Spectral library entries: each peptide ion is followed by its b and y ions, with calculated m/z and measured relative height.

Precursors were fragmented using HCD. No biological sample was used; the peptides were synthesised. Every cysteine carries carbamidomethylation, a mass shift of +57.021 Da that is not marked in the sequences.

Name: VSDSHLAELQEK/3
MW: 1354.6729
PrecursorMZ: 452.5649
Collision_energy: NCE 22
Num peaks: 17
147.113 12 y1
187.108 63 b2
263.616 7 b5^2
276.155 7 y2
320.158 15 b6^2
404.214 7 y3
415.735 7 y7^2
476.740 4 b9^2
484.264 23 y8^2
517.298 18 y4
526.226 10 b5
527.780 59 y9^2
585.293 285 y10^2
628.810 999 y11^2
646.341 26 y5
717.378 41 y6
830.462 15 y7

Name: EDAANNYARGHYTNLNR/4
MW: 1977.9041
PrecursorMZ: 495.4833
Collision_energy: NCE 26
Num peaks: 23
175.119 20 y1
245.077 47 b2
289.162 28 y2
316.114 16 b3
390.704 44 y6^2
401.211 19 y10^3
402.246 31 y3
455.565 64 y11^3
459.233 23 y7^2
487.744 6 y8^2
493.580 284 y12^3
516.289 113 y4
531.594 999 y13^3
555.273 930 y14^3
565.794 24 y9^2
578.952 467 y15^3
601.313 199 y10^2
617.337 203 y5
682.845 174 y11^2
739.866 155 y12^2
780.400 100 y6
796.887 103 y13^2
832.406 18 y14^2

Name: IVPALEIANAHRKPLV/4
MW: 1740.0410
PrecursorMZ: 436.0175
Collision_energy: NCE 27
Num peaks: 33
118.086 11 y1
213.160 219 b2
231.170 9 y2
310.213 60 b3
312.191 12 y8^3
328.223 85 y3
335.870 17 y9^3
373.565 41 y10^3
375.243 39 y6^2
381.250 169 b4
410.761 54 y7^2
454.273 14 y12^3
456.318 28 y4
467.783 219 y8^2
471.949 15 b13^3
477.953 8 y13^3
494.334 99 b5
503.301 770 y9^2
504.300 136 b14^3
510.303 999 y14^3
543.326 23 y15^3
559.843 659 y10^2
612.419 44 y5
623.376 62 b6
624.365 355 y11^2
680.907 348 y12^2
707.420 31 b13^2
716.425 277 y13^2
749.478 49 y6
764.952 11 y14^2
820.515 23 y7
934.558 24 y8
1005.595 19 y9

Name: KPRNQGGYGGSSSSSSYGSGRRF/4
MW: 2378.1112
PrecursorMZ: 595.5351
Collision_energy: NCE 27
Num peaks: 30
166.086 1 y1
312.682 1 b5^2
341.193 3 b6^2
369.704 6 b7^2
451.236 21 b8^2
455.544 1 y13^3
479.746 7 b9^2
508.257 3 b10^2
508.749 3 y9^2
547.913 3 y16^3
551.773 6 b11^2
552.265 7 y10^2
595.289 68 b12^2
595.781 999 y11^2
638.805 1 b13^2
639.297 12 y12^2
681.379 1 b6
682.813 8 y13^2
711.324 17 y14^2
718.662 2 y21^3
725.837 1 b15^2
738.401 3 b7
739.835 42 y15^2
751.013 53 y22^3
821.366 5 y16^2
849.877 3 y17^2
850.885 1 b17^2
878.388 3 y18^2
879.396 1 b18^2
901.464 2 b8

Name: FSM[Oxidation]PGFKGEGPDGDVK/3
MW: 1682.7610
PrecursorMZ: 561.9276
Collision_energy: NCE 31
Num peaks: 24
147.113 134 y1
235.108 83 b2
246.181 343 y2
315.658 23 y6^2
344.169 21 y7^2
361.208 7 y3
382.143 78 b3
418.230 96 y4
501.249 38 y10^2
533.257 24 y5
574.783 32 y11^2
603.293 72 y12^2
630.309 37 y6
651.820 999 y13^2
687.331 106 y7
719.801 4 b14^2
725.338 113 y14^2
768.854 150 y15^2
816.373 21 y8
873.395 173 y9
1001.490 41 y10
1148.558 13 y11
1205.580 18 y12
1302.632 21 y13

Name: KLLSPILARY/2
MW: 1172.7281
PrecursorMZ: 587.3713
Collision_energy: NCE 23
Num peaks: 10
182.081 110 y1
242.186 358 b2
355.270 338 b3
409.219 46 y3
442.302 363 b4
496.834 124 b9^2
732.440 899 y6
819.472 714 y7
932.556 999 y8
1045.641 776 y9

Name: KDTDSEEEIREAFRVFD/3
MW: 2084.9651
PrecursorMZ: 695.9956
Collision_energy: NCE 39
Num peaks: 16
134.045 146 y1
173.092 61 b3^2
244.129 168 b2
281.113 168 y2
536.283 101 y4
576.812 457 y9^2
641.333 195 y10^2
683.351 129 y5
705.854 205 y11^2
754.388 176 y6
770.376 106 y12^2
813.892 999 y13^2
871.405 259 y14^2
883.431 217 y7
921.929 688 y15^2
979.442 773 y16^2

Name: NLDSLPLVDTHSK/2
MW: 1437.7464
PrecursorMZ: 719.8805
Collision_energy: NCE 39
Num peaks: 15
147.113 278 y1
228.134 904 b2
234.145 210 y2
343.161 247 b3
371.204 448 y3
430.193 196 b4
448.745 52 y8^2
472.251 366 y4
587.278 293 y5
686.347 234 y6
799.431 97 y7
896.484 999 y8
1009.568 64 y9
1096.600 69 y10
1211.627 102 y11

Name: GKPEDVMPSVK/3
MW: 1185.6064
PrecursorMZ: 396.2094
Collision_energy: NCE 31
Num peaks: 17
147.113 204 y1
186.124 100 b2
215.637 169 y4^2
246.181 208 y2
264.127 19 b5^2
281.157 7 y5^2
283.176 9 b3
333.213 247 y3
430.266 999 y4
501.252 8 y9^2
527.246 252 b5
561.307 139 y5
626.314 263 b6
660.375 10 y6
757.355 8 b7
775.402 12 y7
904.444 10 y8

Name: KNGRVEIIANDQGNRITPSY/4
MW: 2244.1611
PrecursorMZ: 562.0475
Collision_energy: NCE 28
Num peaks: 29
182.081 809 y1
269.113 175 y2
342.693 39 b6^2
366.166 554 y3
399.235 131 b7^2
404.223 35 b11^3
455.777 297 b8^2
467.214 46 y4
491.296 200 b9^2
548.317 188 b10^2
555.336 15 b5
555.964 463 b15^3
593.659 365 b16^3
605.831 262 b11^2
627.341 999 b17^3
659.692 26 b18^3
668.348 255 y18^3
669.860 59 b12^2
684.379 19 b6
688.703 95 b19^3
797.463 76 b7
833.443 71 b15^2
850.442 19 y7
889.985 96 b16^2
895.458 32 y16^2
907.463 79 y8
910.547 48 b8
940.508 123 b17^2
981.584 28 b9

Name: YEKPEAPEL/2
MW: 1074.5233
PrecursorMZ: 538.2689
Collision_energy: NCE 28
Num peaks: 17
132.102 459 y1
261.145 71 y2
293.113 287 b2
358.197 738 y3
359.674 64 b6^2
408.200 414 b7^2
421.208 49 b3
429.234 84 y4
472.722 216 b8^2
518.261 41 b4
647.304 137 b5
655.330 151 y6
718.341 999 b6
783.425 581 y7
815.393 64 b7
912.467 158 y8
944.436 639 b8

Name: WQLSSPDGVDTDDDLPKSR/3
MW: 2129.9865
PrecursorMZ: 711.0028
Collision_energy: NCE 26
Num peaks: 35
175.119 22 y1
244.153 17 y4^2
262.151 26 y2
300.695 32 y5^2
315.145 592 b2
358.208 14 y6^2
390.246 4 y3
415.722 32 y7^2
428.229 147 b3
473.235 7 y8^2
487.299 191 y4
515.261 28 b4
523.759 37 y9^2
581.273 69 y10^2
600.383 99 y5
602.293 25 b5
630.807 15 y11^2
659.318 133 y12^2
715.410 50 y6
716.831 26 y13^2
765.358 774 y14^2
808.874 343 y15^2
830.437 55 y7
852.390 562 y16^2
871.394 18 b8
908.932 999 y17^2
945.464 49 y8
970.463 5 b9
972.961 59 y18^2
1046.511 69 y9
1085.490 7 b10
1161.538 141 y10
1260.607 15 y11
1317.628 29 y12
1529.708 14 y14